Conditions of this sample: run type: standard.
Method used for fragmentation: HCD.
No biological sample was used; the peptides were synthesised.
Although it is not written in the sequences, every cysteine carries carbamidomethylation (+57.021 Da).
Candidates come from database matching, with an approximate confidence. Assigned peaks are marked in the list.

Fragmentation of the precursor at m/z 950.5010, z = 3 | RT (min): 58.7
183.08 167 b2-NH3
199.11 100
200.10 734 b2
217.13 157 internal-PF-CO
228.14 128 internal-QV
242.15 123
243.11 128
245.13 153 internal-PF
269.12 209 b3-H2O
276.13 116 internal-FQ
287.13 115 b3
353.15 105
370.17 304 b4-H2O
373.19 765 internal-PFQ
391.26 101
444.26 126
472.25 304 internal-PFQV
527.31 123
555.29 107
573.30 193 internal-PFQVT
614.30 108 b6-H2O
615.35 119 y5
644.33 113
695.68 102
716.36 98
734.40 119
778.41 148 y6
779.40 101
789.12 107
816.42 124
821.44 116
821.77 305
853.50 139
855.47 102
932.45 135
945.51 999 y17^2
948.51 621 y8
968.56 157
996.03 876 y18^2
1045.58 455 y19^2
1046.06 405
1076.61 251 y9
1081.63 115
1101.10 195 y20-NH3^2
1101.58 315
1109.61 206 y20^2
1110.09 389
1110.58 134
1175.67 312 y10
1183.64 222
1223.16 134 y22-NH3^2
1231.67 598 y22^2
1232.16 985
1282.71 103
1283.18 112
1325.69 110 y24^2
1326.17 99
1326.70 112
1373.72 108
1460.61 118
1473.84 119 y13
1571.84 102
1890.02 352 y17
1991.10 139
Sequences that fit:
1. AQSTPFQVTPSTMANIVKGLYTLRPE (high, 99%)
Elemental formula: C127H205N33O39S
Calculated monoisotopic mass: 2848.4793 Da
Error: +0.7 ppm
Explained intensity: 60%
Bond coverage: 13 of 25